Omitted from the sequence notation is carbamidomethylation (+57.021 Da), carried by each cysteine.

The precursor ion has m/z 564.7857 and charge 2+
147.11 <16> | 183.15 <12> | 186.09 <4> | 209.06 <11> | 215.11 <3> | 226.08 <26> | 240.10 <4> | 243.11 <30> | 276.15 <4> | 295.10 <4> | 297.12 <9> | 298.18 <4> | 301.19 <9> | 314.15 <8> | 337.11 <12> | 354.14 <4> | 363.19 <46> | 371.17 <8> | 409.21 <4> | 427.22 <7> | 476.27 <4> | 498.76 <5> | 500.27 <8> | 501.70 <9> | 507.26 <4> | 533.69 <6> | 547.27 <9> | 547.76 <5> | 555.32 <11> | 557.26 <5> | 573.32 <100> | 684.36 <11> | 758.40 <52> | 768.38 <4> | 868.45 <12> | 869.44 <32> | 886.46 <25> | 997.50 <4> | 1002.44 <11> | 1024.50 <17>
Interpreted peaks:
147.11	y1 +K
276.15	y2 +E
363.19	y3 +S
476.27	y4 +I
573.32	y5 +P
758.40	y7 +GQ
886.46	y8 +Q
243.11	b2 +NQ
371.17	b3 +Q
555.32	y5-H2O
684.36	y6-NH3
868.45	y8-H2O
869.44	y8-NH3
997.50	y9-NH3
498.76	y9-H2O++
226.08	b2-NH3
354.14	b3-NH3
215.11	a2
186.09	int QG
298.18	int PIS
314.15	int QQG
427.22	int PISE
ID: NQQGQPISEK
Reliability: 0.99
Mods: none
Cleavages seen: 7 of 9
Protein match: Uncharacterized protein (Bd0334, Q6MQW8)
Protein positions: 377-386
Species: Bdellovibrio bacteriovorus
Observed mass: 1127.557 Da
Residues the ladder does not order: N1-Q2, G4-Q5

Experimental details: The sample: organism: Bdellovibrio bacteriovorus; material: cells; extract: whole cell extract; method: Q Exactive, HCD, 120 min gradient. The proteins were cleaved with trypsin. Which fragmentation method? HCD.